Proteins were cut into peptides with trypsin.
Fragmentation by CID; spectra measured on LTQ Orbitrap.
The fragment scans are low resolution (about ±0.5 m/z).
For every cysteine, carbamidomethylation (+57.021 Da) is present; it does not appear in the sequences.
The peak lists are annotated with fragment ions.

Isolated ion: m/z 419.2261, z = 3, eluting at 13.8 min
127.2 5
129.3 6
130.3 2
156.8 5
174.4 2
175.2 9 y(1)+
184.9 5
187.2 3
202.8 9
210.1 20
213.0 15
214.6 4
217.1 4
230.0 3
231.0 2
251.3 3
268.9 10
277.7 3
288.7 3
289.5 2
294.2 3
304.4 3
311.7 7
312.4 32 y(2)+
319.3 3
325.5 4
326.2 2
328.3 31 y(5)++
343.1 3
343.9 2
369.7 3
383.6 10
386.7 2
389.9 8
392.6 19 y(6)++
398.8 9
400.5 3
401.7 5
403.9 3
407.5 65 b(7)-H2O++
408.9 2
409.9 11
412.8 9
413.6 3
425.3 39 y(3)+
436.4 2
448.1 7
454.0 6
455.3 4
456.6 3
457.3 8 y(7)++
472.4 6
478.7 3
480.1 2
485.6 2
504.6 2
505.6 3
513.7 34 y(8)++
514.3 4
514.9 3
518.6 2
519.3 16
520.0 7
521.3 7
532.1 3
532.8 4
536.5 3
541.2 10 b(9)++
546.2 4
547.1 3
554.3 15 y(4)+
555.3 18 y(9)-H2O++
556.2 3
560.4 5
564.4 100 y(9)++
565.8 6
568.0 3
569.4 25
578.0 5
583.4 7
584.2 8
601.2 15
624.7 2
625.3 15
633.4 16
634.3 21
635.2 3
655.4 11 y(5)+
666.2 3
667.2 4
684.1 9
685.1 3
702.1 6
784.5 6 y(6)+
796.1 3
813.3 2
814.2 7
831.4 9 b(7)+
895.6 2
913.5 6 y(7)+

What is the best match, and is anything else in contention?
* KTLEETELHR | 99%

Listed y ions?
y1, y2, y3, y4, y5, y6, y7, y8 and y9.